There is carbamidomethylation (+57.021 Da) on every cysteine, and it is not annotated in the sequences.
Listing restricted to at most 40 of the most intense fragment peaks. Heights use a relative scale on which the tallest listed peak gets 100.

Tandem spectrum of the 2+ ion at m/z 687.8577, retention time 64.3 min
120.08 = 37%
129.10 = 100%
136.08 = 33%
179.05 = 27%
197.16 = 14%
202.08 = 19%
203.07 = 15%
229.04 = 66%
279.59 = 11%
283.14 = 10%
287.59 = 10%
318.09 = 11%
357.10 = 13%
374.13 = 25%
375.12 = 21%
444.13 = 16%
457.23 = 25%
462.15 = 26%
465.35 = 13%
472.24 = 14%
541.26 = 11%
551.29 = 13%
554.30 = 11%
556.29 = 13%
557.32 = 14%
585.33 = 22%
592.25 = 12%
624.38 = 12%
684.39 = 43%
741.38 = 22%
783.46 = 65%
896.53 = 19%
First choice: KVDEIVVLSGDNS
Certainty: 90%
Modified residues: none; Chemical formula: C58H99N15O23; Precursor mass error: -2.2 ppm; Share of listed intensity explained: 42%; Protein: Flotillin-2 (FLOT2, Q14254); Measured neutral mass: 1373.701 Da; Residues the ladder does not order: K1-E4, S9-S13
Identified fragments:
| m/z | ion |
|---|---|
| 783.46 | b7 |
| 684.39 | b6 |
| 462.15 | y5-NH3 |
| 374.13 | y4-H2O |
| 457.23 | int. VDEI |
| 585.33 | b5 |
| 375.12 | y4-NH3 |
| 896.53 | b8 |
| 202.08 | y2-H2O |
| 203.07 | y2-NH3 |
| 472.24 | b4 |
| 592.25 | y6 |
| 318.09 | y3-NH3 |

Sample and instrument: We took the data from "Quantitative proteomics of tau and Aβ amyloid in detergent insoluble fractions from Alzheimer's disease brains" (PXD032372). The specimen is from Homo sapiens. Recorded for this sample: material: frontal cortex; clinical group: Alzheimer's disease. Enzyme: Lys-N. Mass spectrometer Orbitrap Eclipse, fragmentation HCD.